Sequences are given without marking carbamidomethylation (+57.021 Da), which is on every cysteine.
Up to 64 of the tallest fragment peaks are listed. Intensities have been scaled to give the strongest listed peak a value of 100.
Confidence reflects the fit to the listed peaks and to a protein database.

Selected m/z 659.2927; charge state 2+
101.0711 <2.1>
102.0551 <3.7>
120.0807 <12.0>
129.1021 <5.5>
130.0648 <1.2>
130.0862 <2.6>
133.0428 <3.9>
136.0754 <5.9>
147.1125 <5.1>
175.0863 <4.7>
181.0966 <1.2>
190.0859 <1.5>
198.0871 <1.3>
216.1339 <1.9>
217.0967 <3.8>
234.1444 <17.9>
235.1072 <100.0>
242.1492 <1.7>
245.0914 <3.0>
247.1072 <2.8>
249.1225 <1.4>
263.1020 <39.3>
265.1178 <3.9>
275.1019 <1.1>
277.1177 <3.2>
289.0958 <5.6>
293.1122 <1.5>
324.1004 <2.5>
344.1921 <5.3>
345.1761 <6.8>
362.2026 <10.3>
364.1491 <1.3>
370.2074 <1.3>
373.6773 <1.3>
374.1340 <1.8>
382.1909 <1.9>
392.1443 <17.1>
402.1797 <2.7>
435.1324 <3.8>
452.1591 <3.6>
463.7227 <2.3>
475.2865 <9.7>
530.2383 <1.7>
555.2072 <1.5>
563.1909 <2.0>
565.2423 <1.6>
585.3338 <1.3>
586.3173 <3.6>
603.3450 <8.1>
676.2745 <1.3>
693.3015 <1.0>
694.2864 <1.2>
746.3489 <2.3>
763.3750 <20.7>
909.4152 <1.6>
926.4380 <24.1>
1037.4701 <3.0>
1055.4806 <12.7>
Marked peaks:
- a2, 235.11
- b2, 263.10
- y7, 926.44
- y6, 763.38
- y2, 234.14
- b3, 392.14
- y8, 1055.48
- Imm-F, 120.08
- y3, 362.20
- y4, 475.29
- y5, 603.35
- y3-NH3, 345.18
- Imm-Y, 136.08
- internal-CQ, 289.10
- y1-H2O, 129.10
- y3-H2O, 344.19
- y1, 147.11
- internal-EY-CO, 265.12
- Imm-C(cam), 133.04
- Imm-E, 102.06
- y5-NH3, 586.32
- internal-YCQ, 452.16
- internal-FE, 277.12
- b2-H2O, 245.09
- y8-H2O, 1037.47
- internal-CQL, 402.18
- y1-NH3, 130.09
- internal-YC, 324.10
- y6-NH3, 746.35
- y7++, 463.72
- Imm-Q, 101.07
- y2-H2O, 216.13
- y6++, 382.19
- b3-H2O, 374.13
- internal-QL, 242.15
- internal-CQLQ, 530.24
- internal-YCQL, 565.24
- y7-NH3, 909.42
- internal-EY, 293.11
- b4, 555.21
- internal-FE-CO, 249.12
- a3, 364.15
- y5-H2O, 585.33
- internal-QLQ, 370.21
- y6-NH3++, 373.68
- internal-EY-H2O, 275.10
Best candidate: DFEYCQLQSK
Probability: 0.99
Modifications: only the fixed ones | Calculated monoisotopic mass: 1316.5707 Da | Mass error: +0.1 ppm | Bond coverage: 8 of 9 | Source protein: Myosin-3 (MYH3, P11055) | Protein positions: 1085-1094

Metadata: The sample was taken from Homo sapiens. Proteins were proteolysed with trypsin. Precursor fragmentation: HCD.